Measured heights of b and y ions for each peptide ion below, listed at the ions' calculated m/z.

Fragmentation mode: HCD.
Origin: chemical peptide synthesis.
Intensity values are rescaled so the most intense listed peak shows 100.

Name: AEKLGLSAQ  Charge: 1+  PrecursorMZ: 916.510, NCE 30
147.076 22 y1
201.087 10 b2
218.114 17 y2
305.146 21 y3
329.182 47 b3
418.230 4 y4
442.266 93 b4
475.251 17 y5
499.287 57 b5
588.335 30 y6
612.372 100 b6
699.404 52 b7
716.430 50 y7
770.441 56 b8
845.473 4 y8

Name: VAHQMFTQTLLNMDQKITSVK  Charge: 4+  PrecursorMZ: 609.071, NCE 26
147.113 15 y1
171.113 5 b2
308.172 4 b3
333.213 3 y3
357.673 6 b6++
402.253 6 y7++
408.197 10 b7++
434.261 6 y4
436.230 5 b4
472.226 10 b8++
522.750 10 b9++
525.287 4 y9++
547.345 3 y5
567.271 17 b5
573.982 3 y15+++
579.292 5 b10++
582.308 34 y10++
638.850 100 y11++
695.392 63 y12++
714.339 20 b6
745.916 95 y13++
803.499 5 y7
809.945 28 y14++
815.387 10 b7
860.469 13 y15++
918.525 3 y8
943.445 4 b8
1044.493 7 b9
1049.566 6 y9
1163.609 6 y10

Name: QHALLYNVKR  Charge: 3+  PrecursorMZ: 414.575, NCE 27
175.119 23 y1
201.645 6 y3++
258.666 14 y4++
266.125 6 b2
303.214 39 y2
337.162 5 b3
340.198 38 y5++
396.740 45 y6++
402.282 50 y3
450.246 9 b4
453.282 27 y7++
488.801 53 y8++
516.325 100 y4
557.330 8 y9++
563.330 12 b5
679.389 58 y5
726.393 3 b6
792.473 23 y6
905.557 3 y7